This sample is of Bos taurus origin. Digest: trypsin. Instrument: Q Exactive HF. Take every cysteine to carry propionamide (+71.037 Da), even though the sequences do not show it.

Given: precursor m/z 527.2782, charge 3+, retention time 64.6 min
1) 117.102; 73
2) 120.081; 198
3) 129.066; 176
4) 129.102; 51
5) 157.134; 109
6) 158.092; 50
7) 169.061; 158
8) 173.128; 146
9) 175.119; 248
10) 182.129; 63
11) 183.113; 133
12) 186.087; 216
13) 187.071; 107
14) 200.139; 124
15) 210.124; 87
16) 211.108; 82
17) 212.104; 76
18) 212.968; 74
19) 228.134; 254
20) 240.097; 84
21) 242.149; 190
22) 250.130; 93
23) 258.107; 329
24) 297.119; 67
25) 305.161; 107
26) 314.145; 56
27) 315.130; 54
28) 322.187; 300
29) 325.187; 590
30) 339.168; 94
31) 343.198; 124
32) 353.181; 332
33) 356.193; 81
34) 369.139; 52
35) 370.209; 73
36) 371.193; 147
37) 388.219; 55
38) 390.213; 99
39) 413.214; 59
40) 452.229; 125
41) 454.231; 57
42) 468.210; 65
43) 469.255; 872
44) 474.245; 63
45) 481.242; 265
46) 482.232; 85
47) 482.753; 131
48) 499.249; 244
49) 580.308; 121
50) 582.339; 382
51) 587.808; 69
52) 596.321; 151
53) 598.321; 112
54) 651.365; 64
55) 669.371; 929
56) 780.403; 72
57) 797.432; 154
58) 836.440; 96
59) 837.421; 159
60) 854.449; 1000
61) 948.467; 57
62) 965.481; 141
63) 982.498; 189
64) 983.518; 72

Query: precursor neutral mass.
The expression (m/z − 1.00728) × 3 evaluates to 1578.813 Da.

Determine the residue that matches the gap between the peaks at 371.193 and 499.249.
A gap of 128.056 fits glutamine (Q), residue mass 128.059.

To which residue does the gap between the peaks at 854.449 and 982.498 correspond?
The observed gap, 128.049, agrees with the residue mass of glutamine (Q), 128.059.

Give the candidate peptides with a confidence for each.
EGAIQVQGQSLFFR - 99%

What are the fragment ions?
y1 at 175.119, y2 at 322.187, y3 at 469.255, y4 at 582.339, y5 at 669.371, y6 at 797.432, y7 at 854.449, y8 at 982.498, b2 at 187.071, b3 at 258.107, b4 at 371.193, b5 at 499.249, b6 at 598.321, y1-NH3 at 158.092, y2-NH3 at 305.161, y3-NH3 at 452.229, y5-H2O at 651.365, y6-NH3 at 780.403, y6-H2O(2+) at 390.213, y7-H2O at 836.440, y7-NH3 at 837.421, y8-NH3 at 965.481, y8-H2O(2+) at 482.753, y10-H2O(2+) at 596.321, b2-H2O at 169.061, b3-H2O at 240.097, b4-H2O at 353.181, b5-H2O at 481.242, b6-H2O at 580.308, a4 at 343.198, internal GA at 129.066, internal QG at 186.087, internal QV-CO at 200.139, internal QV at 228.134, internal IQ at 242.149, internal QGQ at 314.145, internal QVQ at 356.193, internal GAIQ at 370.209, internal QVQG at 413.214, Imm-F at 120.081

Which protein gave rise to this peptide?
Putative protein-lysine deacylase ABHD14B (ABHD14B, A7YY28), residues 8 to 21.

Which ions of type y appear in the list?
y1, y2, y3, y4, y5, y6, y7 and y8.

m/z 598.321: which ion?
That peak, m/z 598.321, is b6: the first 6 residues (EGAIQV), charge 1+.

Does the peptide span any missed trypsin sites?
Count: 0.